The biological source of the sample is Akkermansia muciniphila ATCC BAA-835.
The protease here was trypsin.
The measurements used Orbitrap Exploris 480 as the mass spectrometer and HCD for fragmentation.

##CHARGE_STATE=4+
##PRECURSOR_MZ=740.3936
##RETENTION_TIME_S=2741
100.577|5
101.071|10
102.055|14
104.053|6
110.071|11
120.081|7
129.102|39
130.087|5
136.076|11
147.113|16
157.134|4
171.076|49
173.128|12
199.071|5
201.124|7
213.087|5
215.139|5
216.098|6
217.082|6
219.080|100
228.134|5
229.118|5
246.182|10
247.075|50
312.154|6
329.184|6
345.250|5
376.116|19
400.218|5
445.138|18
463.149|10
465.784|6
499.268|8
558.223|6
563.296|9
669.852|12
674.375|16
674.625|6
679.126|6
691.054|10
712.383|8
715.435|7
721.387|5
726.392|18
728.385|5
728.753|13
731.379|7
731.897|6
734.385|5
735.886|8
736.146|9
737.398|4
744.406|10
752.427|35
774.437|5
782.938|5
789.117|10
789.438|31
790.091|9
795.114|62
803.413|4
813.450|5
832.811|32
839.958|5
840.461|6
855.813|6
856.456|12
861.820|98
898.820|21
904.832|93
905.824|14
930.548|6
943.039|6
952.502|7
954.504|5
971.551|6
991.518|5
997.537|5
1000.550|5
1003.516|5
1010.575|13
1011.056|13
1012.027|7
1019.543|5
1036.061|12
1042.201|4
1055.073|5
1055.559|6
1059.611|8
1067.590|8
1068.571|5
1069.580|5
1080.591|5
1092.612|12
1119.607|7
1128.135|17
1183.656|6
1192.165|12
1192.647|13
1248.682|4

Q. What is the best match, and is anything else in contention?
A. DMESIQAIADRIKGLEEESKQLEVVK [0.99]

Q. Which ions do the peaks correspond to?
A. imm(Q) = 101.071, imm(E) = 102.055, imm(M) = 104.053, y1-H2O = 129.102, y1-NH3 = 130.087, y1 = 147.113, y3++ = 173.128, int. ES-H2O = 199.071, int. SI = 201.124, int. ES = 217.082, a2 = 219.080, int. EV = 229.118, y2 = 246.182, b2 = 247.075, int. SIQ = 329.184, y3 = 345.250, b3 = 376.116, int. SIQA = 400.218, b4-H2O = 445.138, b4 = 463.149, y8++ = 465.784, b5-H2O = 558.223, y18+++ = 691.054, y6 = 715.435, y19+++ = 728.753, precursor-H2O++++ = 735.886, precursor-NH3++++ = 736.146, y13++ = 744.406, y20+++ = 752.427, y21+++ = 795.114, y22+++ = 832.811, y23+++ = 861.820, y24+++ = 904.832, y8 = 930.548, y16++ = 943.039, y17++ = 1000.550, y18++ = 1036.061, y9 = 1059.611, y19++ = 1092.612, y20-NH3++ = 1119.607, y20++ = 1128.135, y21-NH3++ = 1183.656, y21++ = 1192.165